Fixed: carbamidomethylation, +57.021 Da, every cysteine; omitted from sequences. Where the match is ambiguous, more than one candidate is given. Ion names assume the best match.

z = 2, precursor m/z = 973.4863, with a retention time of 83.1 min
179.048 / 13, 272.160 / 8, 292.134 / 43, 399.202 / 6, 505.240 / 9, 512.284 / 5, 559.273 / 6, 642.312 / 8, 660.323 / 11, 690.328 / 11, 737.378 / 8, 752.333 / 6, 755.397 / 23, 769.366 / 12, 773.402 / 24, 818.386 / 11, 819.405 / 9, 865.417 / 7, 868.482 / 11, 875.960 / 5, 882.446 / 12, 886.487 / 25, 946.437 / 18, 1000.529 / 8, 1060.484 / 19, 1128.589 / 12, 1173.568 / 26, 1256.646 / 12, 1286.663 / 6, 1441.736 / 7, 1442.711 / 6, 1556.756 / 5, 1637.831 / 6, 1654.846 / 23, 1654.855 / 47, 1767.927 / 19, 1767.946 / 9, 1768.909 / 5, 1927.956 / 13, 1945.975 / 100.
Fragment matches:
ion	m/z
y1	179.048
b3	272.160
y2	292.134
int. GQNV	399.202
y4	505.240
b6	559.273
b7-H2O	642.312
b7	660.323
y6	690.328
b8-H2O	755.397
b8	773.402
y7	818.386
b9-H2O	868.482
b9	886.487
y8	946.437
b10	1000.529
y9	1060.484
b11	1128.589
y10	1173.568
b12	1256.646
y11	1286.663
b14	1441.736
b16-NH3	1637.831
b16	1654.846
b17	1767.927
prec	1945.975
Interpretation: TAVATDTILNQQGQNVIC
Estimated confidence: very strong, 99%
Modifications: only the fixed ones
Theoretical neutral mass: 1944.9575 Da
Share of listed intensity explained: 76%
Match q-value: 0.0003
Observed mass: 1944.958 Da

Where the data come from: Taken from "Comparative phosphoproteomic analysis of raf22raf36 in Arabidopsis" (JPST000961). The sample comes from Arabidopsis thaliana. Phosphopeptide-enriched protein digests from Arabidopsis plants analysed by LC-MS/MS on a TripleTOF 5600. Digestion enzyme: trypsin. Data acquired on TripleTOF 5600.